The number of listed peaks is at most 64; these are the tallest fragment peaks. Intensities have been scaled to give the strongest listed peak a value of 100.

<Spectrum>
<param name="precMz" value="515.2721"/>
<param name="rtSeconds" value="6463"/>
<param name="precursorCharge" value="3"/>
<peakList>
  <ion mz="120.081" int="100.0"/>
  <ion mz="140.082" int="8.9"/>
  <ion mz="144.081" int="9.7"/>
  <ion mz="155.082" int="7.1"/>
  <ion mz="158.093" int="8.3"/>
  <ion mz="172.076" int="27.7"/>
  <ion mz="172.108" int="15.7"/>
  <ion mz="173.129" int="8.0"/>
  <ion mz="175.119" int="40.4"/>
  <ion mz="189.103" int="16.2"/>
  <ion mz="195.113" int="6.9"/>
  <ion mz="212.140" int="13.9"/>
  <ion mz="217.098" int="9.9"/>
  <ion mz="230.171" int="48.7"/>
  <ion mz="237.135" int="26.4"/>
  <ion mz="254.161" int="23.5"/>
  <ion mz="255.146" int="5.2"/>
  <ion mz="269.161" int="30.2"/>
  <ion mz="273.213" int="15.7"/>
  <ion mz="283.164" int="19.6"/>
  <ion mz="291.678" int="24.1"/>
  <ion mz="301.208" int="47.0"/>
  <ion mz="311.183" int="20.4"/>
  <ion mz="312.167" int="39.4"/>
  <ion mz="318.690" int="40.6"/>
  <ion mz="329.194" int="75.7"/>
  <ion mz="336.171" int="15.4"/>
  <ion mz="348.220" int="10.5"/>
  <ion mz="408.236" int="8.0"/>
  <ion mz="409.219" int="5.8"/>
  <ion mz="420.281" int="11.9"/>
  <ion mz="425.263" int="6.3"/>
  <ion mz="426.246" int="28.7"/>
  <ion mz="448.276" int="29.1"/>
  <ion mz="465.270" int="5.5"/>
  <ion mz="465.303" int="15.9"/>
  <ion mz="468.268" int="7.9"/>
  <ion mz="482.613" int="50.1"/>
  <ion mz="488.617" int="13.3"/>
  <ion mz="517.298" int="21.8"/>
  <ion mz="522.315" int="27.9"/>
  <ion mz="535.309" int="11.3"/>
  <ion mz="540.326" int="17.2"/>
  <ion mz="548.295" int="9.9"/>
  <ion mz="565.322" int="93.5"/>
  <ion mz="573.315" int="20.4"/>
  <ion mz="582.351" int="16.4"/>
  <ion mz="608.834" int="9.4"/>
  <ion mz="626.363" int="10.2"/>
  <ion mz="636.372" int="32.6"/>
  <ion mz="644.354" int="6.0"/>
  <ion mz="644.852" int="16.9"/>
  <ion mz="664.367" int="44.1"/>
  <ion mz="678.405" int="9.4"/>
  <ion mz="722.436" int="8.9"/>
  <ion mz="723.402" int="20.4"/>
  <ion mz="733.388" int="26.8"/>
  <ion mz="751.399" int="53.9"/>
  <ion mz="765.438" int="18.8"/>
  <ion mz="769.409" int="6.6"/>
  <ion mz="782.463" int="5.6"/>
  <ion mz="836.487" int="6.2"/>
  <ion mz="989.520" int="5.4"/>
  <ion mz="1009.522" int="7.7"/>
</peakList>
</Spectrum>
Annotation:
mz,ion
175.119,y1
329.194,y3
582.351,y5
291.678,y5++
348.220,y6++
782.463,y7
465.270,y8++
301.208,b1
448.276,b2
158.093,y1-NH3
311.183,y3-H2O
312.167,y3-NH3
468.268,y4-NH3
565.322,y5-NH3
283.164,y5-NH3++
678.405,y6-NH3
765.438,y7-NH3
573.315,y10-H3PO4++
517.298,b3-H3PO4
664.367,b4-H3PO4
751.399,b5-H3PO4
273.213,a1
420.281,a2
482.613,precursor-H3PO4+++
155.082,internal PG
254.161,internal PR
408.236,internal PRPG
120.081,imm(F)
230.171,intact tag
Rank 1: [TMT6plex]-AFS[Phospho]FSLPRPGR
How sure: 0.98
Modifications: a TMT 6/10/11-plex tag on the N-terminus and phosphorylation on S3 | Formula: C65[13C]4H108N18[15N]O19P | Monoisotopic mass: 1542.7911 Da | Matched intensity: 62% | Cleavages seen: 8 of 10 | Species: Mus musculus | Stretches of unproven order: P7-R8, P9-G10

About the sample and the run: Species of origin: Mus musculus. The study asks which phosphorylation sites in mouse cortical neurons depend on the kinase SLK. Cultured neurons were transduced with control or shRNA against Slk lentivirus (5 replicates each), TMT10plex-labelled, combined, phospho-enriched and fractionated, so each run holds all conditions mixed. Conditions of this sample: material: cultured cortical neurons; time: 14-15 days in vitro; medium: Basal Medium Eagle with B-27, FBS, glucose, L-glutamine; extract: phosphopeptide enrichment; mixed conditions: control vector (channels 126-128C) and Slk knockdown shRNA (channels 129N-131). Protease: trypsin. The spectra come from Q Exactive, and fragmentation was by HCD.